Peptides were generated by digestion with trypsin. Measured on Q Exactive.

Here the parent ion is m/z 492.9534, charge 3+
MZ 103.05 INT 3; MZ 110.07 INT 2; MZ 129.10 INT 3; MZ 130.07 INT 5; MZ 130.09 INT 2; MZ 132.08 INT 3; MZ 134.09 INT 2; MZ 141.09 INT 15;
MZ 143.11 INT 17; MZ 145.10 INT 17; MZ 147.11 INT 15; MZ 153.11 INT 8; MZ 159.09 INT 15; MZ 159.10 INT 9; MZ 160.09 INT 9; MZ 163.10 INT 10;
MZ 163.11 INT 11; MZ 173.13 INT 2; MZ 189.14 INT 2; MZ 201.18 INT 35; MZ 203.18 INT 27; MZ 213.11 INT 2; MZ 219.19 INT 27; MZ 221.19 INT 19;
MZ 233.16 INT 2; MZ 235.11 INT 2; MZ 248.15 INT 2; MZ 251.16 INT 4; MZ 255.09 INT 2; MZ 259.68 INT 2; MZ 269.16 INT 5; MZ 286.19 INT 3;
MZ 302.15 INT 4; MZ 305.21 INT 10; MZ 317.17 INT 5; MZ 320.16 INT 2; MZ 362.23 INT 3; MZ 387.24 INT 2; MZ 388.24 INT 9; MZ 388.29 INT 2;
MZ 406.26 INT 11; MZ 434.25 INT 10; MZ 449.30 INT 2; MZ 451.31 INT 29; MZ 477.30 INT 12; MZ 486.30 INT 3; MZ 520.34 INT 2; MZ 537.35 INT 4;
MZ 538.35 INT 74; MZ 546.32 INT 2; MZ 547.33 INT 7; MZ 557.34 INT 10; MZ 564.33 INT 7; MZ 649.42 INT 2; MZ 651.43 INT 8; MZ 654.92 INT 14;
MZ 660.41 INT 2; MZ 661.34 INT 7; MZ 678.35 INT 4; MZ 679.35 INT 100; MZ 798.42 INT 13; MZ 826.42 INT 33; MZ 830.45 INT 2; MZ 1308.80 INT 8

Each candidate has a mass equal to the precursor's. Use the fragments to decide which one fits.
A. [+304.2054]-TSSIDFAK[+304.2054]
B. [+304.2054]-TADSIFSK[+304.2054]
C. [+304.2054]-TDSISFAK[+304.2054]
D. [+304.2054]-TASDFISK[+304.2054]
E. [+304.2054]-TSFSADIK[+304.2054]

D, that is, [+304.2054]-TASDFISK[+304.2054]. Matches among the b and y ions: 2 for A, 5 for B, 2 for C, 8 for D and 3 for E.

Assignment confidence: 99%
Interpreted peaks: 451.31: y1 | 538.35: y2 | 651.43: y3 | 406.26: b1 | 477.30: b2 | 564.33: b3 | 679.35: b4 | 826.42: b5 | 520.34: y2-18 | 546.32: b3-18 | 661.34: b4-18 | 449.30: a2 | 305.21: tag ion